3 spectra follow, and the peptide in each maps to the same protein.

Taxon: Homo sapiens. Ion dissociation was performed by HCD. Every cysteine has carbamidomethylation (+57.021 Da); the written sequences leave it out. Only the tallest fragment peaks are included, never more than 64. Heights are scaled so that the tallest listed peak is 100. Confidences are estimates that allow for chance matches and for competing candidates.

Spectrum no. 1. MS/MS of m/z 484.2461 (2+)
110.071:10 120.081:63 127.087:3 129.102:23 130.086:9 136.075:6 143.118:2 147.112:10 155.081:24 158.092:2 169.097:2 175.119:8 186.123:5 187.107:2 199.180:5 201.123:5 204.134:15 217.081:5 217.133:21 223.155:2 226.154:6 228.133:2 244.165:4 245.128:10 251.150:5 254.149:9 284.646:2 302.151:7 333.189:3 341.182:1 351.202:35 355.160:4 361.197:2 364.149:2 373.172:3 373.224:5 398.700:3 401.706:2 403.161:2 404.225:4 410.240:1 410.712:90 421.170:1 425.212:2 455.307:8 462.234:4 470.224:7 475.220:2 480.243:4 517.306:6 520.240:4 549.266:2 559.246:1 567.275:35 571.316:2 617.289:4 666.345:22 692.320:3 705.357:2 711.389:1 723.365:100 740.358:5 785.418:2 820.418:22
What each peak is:
y1: 147.112
y2: 204.134
y3: 351.202
y4: 480.243
y5: 567.275
y6: 666.345
y7: 723.365
y8: 820.418
y8 2+: 410.712
b2: 245.128
b3: 302.151
b6: 617.289
y1-H2O: 129.102
y1-NH3: 130.086
y2-H2O: 186.123
y2-NH3: 187.107
y3-H2O: 333.189
y4-H2O: 462.234
y5-H2O: 549.266
y7-H2O: 705.357
y8-H2O 2+: 401.706
a2: 217.133
int PG-CO: 127.087
int PG: 155.081
int SE: 217.081
int PGV: 254.149
int PGVS: 341.182
int SEF: 364.149
int GVSE: 373.172
int SEFG: 421.170
int PGVSE: 470.224
imm(F): 120.081
Top hit: FPGVSEFGK
Match confidence: 0.99

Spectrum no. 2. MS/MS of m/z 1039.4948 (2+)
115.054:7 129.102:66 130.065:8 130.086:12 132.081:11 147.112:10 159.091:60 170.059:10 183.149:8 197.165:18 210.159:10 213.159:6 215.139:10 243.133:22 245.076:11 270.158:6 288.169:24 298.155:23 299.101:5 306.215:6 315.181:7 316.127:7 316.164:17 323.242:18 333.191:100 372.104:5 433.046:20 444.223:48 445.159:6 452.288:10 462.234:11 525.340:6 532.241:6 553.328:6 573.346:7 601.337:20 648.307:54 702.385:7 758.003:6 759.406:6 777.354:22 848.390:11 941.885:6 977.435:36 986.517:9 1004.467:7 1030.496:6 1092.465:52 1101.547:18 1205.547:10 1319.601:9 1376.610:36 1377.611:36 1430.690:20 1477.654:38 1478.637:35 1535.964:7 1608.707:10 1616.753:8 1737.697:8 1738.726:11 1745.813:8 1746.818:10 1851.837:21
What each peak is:
y1: 147.112
y2: 333.191
y3: 462.234
y4: 648.307
y5: 777.354
y6: 848.390
y7: 977.435
y8: 1092.465
y9: 1205.547
y10: 1319.601
y11: 1376.610
y12: 1477.654
y13: 1608.707
b5: 601.337
b6: 702.385
b7: 759.406
b10: 1101.547
b13: 1430.690
b14: 1616.753
b15: 1745.813
y1-H2O: 129.102
y1-NH3: 130.086
y2-H2O: 315.181
y2-NH3: 316.164
y3-H2O: 444.223
b2-H2O: 210.159
b3-H2O: 323.242
b4-H2O: 452.288
a5: 573.346
precursor-H2O 2+: 1030.496
int VL: 213.159
int LE-CO: 215.139
int LE: 243.133
int DE: 245.076
int EW: 316.127
int DEAE: 445.159
imm(W): 159.091
y11 13C: 1377.611
b15 13C: 1746.818
Top hit: KVLEMTGNIDEAEWEWK
Match confidence: 0.99

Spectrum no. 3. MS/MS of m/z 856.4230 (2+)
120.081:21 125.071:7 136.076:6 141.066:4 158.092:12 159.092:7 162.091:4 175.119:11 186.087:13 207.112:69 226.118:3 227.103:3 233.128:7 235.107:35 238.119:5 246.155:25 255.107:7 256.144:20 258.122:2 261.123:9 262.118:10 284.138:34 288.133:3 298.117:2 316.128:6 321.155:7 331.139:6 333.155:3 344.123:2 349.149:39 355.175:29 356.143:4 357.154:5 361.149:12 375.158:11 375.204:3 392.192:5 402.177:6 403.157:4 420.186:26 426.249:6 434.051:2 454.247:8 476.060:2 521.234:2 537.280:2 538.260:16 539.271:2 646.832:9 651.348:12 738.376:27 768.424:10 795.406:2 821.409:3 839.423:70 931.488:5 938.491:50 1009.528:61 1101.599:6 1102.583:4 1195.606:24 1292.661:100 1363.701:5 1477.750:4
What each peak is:
y1: 175.119
y2: 246.155
y4: 538.260
y5: 651.348
y6: 738.376
y7: 839.423
y8: 938.491
y9: 1009.528
y10: 1195.606
y11: 1292.661
y11 2+: 646.832
y12: 1363.701
y13: 1477.750
b2: 235.107
b3: 349.149
b4: 420.186
y1-NH3: 158.092
y4-NH3: 521.234
y7-H2O: 821.409
b3-H2O: 331.139
b4-H2O: 402.177
b4-NH3: 403.157
a2: 207.112
a3: 321.155
a4: 392.192
int NA: 186.087
int PW-CO: 256.144
int WA: 258.122
int FN: 262.118
int PW: 284.138
int FNA: 333.155
int APW: 355.175
imm(F): 120.081
imm(Y): 136.076
imm(W): 159.092
Top hit: SFNAPWAVTSLYEAR
Match confidence: 0.99

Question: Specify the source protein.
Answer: Cholinesterase (BCHE, P06276).

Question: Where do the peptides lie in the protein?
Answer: SFNAPWAVTSLYEAR (254-268), FPGVSEFGK (386-394), KVLEMTGNIDEAEWEWK (556-572).

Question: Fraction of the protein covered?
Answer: Coverage by residue: 41 of 602 (7%).